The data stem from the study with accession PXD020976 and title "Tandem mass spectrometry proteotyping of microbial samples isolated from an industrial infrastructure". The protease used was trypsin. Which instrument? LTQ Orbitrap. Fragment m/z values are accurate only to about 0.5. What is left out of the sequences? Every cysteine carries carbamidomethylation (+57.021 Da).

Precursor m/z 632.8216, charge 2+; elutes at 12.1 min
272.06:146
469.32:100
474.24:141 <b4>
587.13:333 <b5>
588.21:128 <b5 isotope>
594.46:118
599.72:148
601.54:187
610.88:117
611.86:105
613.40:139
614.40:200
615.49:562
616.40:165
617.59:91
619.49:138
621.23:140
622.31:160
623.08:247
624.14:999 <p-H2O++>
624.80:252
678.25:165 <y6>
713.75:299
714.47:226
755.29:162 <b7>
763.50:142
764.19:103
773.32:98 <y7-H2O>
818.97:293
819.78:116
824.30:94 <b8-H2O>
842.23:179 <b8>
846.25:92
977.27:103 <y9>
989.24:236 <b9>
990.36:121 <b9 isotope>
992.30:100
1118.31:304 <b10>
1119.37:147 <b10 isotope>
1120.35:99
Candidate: MRGELPASFEK
Match confidence: secure
Mods: none; Monoisotopic mass: 1263.6282 Da; Share of listed intensity explained: 42%; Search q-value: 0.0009; Source protein: Transketolase (Rpic_2989, B2UCA7); Observed mass: 1263.629 Da